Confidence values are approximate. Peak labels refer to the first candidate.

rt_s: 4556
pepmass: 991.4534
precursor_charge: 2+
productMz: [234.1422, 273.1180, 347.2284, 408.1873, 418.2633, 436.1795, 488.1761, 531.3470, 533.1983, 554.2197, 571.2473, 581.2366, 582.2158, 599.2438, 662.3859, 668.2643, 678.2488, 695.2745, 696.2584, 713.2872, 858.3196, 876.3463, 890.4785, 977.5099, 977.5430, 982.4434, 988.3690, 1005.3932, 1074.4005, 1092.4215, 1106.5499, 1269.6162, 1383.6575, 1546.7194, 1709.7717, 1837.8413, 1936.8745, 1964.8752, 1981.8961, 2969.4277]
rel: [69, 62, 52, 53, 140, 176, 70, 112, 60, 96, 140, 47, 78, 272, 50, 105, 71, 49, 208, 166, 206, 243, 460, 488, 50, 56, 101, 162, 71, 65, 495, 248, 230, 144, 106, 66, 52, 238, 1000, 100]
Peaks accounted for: 1981.8961 -> parent | 1106.5499 -> y(10) | 977.5099 -> y(9) | 890.4785 -> y(8) | 599.2438 -> b(5) | 1269.6162 -> y(11) | 876.3463 -> b(7) | 1383.6575 -> y(12) | 696.2584 -> b(6)-NH3 | 436.1795 -> b(4) | 713.2872 -> b(6) | 1005.3932 -> b(8) | 1546.7194 -> y(13) | 418.2633 -> y(4) | 571.2473 -> a(5) | 531.3470 -> y(5) | 1709.7717 -> y(14) | 988.3690 -> b(8)-NH3 | 582.2158 -> b(5)-NH3 | 1074.4005 -> b(9)-H2O | 234.1422 -> y(2) | 1837.8413 -> y(15) | 1092.4215 -> b(9) | 273.1180 -> b(3) | 982.4434 -> parent-H2O 2+ | 408.1873 -> a(4) | 347.2284 -> y(3) | 662.3859 -> y(6) | 695.2745 -> b(6)-H2O | 581.2366 -> b(5)-H2O
Rank 1: GSQYYNYESPMMLALSK
Conf.: 0.99
Modified residues: none | Precursor mass error: -2.0 ppm | Bonds covered: 13 of 16 | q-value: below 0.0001 | Protein match: Hemopexin (hpxb, A0A8D0ARE1) | Position in protein: 414-430 | Residues whose order the peaks leave open: G1-S2, P10-M11, S16-K17

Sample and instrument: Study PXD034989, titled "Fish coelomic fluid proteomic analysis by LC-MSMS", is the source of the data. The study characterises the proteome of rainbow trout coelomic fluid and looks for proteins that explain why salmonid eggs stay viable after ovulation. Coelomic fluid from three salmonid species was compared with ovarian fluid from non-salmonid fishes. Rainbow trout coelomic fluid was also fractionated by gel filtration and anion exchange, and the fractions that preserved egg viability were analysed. Proteins were subjected to digestion with trypsin. Measured on timsTOF Pro.